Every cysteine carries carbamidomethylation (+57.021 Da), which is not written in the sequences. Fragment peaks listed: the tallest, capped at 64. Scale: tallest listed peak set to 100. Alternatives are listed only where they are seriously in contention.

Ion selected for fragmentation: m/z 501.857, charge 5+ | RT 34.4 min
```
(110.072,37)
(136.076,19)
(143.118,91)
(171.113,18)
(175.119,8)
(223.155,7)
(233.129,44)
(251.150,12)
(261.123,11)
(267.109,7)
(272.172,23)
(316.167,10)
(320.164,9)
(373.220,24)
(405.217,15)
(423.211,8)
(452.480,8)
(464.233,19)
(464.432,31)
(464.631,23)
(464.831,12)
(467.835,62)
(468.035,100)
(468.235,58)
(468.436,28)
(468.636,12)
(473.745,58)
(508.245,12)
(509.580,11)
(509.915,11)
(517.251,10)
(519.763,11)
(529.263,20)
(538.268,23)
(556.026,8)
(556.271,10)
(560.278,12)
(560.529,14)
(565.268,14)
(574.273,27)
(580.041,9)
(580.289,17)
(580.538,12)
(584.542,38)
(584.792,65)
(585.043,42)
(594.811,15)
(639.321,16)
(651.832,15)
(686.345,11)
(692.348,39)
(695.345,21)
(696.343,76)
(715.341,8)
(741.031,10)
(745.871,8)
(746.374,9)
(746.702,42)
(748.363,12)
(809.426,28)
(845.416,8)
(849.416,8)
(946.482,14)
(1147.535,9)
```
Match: GIPYTRPTETSNLEHLGHETPR
Match confidence: 99%
Modifications: none
Formula: C108H169N33O36
Cleavages seen: 15 of 21
From protein: N-acetylglucosamine-1-phosphotransferase subunit gamma (GNPTG, Q9UJJ9)
Residues: 267-288
Ion assignments: 110.072 Imm-H, 136.076 Imm-Y, 143.118 a2+, 171.113 b2+, 175.119 y1+, 223.155 int. HL-CO, 233.129 int. PY-CO, 251.150 int. HL, 261.123 int. PY, 267.109 int. EH, 272.172 y2+, 316.167 y8+++, 320.164 y5++, 373.220 y3+, 405.217 y7++, 467.835 y20^5, 468.035 y20^5 iso1, 468.235 y20^5 iso2, 468.436 y20^5 iso3, 473.745 y8++, 529.263 y9-H2O++, 538.268 y9++, 594.811 y10++, 639.321 y5+, 651.832 y11++, 686.345 y12-H2O++, 692.348 y18+++, 695.345 y12++, 696.343 y6+, 745.871 y13++, 746.374 y13++ iso1, 746.702 y19+++, 809.426 y7+, 946.482 y8+

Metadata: Sample organism: Homo sapiens. Fragmented by HCD.